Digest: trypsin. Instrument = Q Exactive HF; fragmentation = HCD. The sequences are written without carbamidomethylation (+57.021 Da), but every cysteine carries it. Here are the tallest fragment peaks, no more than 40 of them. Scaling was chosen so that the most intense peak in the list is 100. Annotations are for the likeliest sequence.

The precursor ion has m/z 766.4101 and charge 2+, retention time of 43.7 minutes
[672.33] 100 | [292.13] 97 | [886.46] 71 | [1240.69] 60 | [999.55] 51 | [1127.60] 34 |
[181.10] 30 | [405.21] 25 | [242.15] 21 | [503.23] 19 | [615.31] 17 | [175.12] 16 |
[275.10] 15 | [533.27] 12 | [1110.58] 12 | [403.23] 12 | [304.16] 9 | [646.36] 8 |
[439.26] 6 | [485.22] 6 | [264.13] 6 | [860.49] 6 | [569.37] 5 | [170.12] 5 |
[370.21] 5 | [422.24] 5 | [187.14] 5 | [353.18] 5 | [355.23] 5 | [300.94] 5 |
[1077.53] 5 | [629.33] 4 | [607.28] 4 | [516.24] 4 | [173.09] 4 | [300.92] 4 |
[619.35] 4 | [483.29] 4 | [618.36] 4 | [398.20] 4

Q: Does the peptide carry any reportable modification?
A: Yes; hydroxyisobutyrylation on K6.

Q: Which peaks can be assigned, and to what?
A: 175.12 y1 +R, 304.16 y2 +E, 403.23 y3 +V, 615.31 y5 +PD, 672.33 y6 +G, 886.46 y7 +K[+86.0368], 999.55 y8 +L, 1127.60 y9 +Q, 1240.69 y10 +L, 292.13 b2 +YQ, 405.21 b3 +L, 533.27 b4 +Q, 646.36 b5 +L, 860.49 b6 +K[+86.0368], 1110.58 y9-NH3, 275.10 b2-NH3, 516.24 b4-NH3, 629.33 b5-NH3, 264.13 a2, 618.36 a5, 242.15 int QL, 355.23 int LQL, 370.21 int QLQ, 483.29 int QLQL, 569.37 int LQLK[+86.0368]

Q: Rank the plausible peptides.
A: YQLQLK[+86.0368]GPDVER - 0.90

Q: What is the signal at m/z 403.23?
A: Identity of m/z 403.23: y3 - the last 3 residues (VER), charge 1+.

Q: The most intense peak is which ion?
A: mz=672.33; ion=y6; description=the last 6 residues (GPDVER), charge 1+